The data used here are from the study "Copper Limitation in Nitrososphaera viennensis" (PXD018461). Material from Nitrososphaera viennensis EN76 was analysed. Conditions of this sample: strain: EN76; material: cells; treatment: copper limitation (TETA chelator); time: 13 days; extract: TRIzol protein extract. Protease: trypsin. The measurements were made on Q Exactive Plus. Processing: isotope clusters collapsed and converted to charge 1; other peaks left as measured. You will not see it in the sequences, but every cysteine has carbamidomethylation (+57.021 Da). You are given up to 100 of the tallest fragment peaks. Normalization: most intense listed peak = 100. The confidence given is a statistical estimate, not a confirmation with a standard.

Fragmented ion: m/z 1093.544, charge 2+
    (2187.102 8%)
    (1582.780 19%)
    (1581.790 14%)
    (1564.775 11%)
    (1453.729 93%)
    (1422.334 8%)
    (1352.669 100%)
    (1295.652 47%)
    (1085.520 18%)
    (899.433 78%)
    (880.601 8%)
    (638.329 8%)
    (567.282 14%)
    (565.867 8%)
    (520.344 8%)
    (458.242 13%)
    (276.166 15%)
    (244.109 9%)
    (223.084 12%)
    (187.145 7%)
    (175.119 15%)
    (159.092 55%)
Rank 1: TIWGFQTGPLWGGFAQYTR - 0.99
Chemical formula: C105H144N26O26; Calculated mass: 2185.0745 Da; Share of listed intensity explained: 91%; Cleavages seen: 11 of 18; Species: Nitrososphaera viennensis; Residues the ladder does not order: T1-G4, P9-L10, G12-F14, Q16-Y17
Peak assignments: 175.12: y1, 276.17: y2, 567.28: y4, 638.33: y5, 899.43: y8, 1085.52: y9, 1295.65: y11, 1352.67: y12, 1453.73: y13, 1581.79: y14, 458.24: b4, 1564.78: y14-17, 187.15: a2, 244.11: WG internal, 159.09: immonium W, 1582.78: y14 13C